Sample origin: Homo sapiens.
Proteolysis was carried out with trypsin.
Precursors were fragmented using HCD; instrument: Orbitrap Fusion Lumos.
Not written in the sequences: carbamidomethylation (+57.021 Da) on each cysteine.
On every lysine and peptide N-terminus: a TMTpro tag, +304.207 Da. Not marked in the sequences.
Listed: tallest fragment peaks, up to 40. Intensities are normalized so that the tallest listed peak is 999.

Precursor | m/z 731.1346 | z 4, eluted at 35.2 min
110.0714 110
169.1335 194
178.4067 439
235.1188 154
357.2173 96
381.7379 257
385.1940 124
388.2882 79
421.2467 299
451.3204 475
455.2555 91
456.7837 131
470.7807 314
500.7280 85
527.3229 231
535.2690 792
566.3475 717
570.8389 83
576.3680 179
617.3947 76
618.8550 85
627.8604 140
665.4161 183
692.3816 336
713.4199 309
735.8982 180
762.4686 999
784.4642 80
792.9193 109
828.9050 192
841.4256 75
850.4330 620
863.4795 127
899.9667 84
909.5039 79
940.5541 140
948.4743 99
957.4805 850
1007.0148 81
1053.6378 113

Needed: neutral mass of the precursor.
From (m/z − 1.00728) × 4 we get 2920.509 Da.

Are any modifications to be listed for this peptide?
Yes, report oxidation on M19.

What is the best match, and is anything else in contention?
{"TAVHAGVISNESGGDVDVM(ox)PVDK": 0.99}

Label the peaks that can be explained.
110.0714 imm. H | 357.2173 b4 2+ | 381.7379 y4 2+ | 421.2467 b6 2+ | 451.3204 y1 | 455.2555 y5 2+ | 470.7807 b7 2+ | 527.3229 b8 2+ | 566.3475 y2 | 570.8389 b9 2+ | 576.3680 b3 | 618.8550 b10-H2O 2+ | 627.8604 b10 2+ | 665.4161 y3 | 692.3816 b11 2+ | 713.4199 b4 | 735.8982 b12 2+ | 762.4686 y4 | 784.4642 b5 | 792.9193 b14 2+ | 841.4256 b15-H2O 2+ | 850.4330 b15 2+ | 899.9667 b16 2+ | 909.5039 y5 | 940.5541 b7 | 948.4743 b17-H2O 2+ | 957.4805 b17 2+ | 1007.0148 b18 2+ | 1053.6378 b8

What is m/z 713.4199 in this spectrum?
The identity of the m/z 713.4199 peak is b4: the first 4 residues (TAVH), charge 1+.

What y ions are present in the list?
y1, y2, y3, y4 and y5.